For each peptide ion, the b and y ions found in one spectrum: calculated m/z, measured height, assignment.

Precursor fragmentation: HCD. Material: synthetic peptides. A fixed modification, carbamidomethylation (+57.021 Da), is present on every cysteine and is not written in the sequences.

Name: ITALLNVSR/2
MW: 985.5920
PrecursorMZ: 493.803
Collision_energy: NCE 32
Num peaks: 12
175.119 349 y1
215.139 160 b2
262.151 83 y2
286.176 131 b3
361.219 78 y3
399.260 51 b4
475.262 371 y4
588.346 460 y5
626.387 71 b6
701.430 284 y6
772.468 999 y7
873.515 546 y8

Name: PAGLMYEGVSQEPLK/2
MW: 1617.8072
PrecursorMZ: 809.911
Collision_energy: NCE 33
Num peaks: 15
147.113 338 y1
169.097 401 b2
226.119 999 b3
260.197 105 y2
339.203 590 b4
357.250 497 y3
470.243 223 b5
486.292 85 y4
701.383 216 y6
800.451 95 y7
857.473 300 y8
986.515 277 y9
1149.579 415 y10
1262.572 119 b12
1280.619 335 y11

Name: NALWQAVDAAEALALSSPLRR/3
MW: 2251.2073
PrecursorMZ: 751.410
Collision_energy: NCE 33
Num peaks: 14
175.119 109 y1
186.087 236 b2
299.171 513 b3
485.251 85 b4
606.857 19 y11++
613.309 22 b5
642.375 41 y12++
677.894 284 y13++
735.407 212 y14++
784.941 310 y15++
820.460 732 y16++
884.489 819 y17++
977.529 999 y18++
1034.071 194 y19++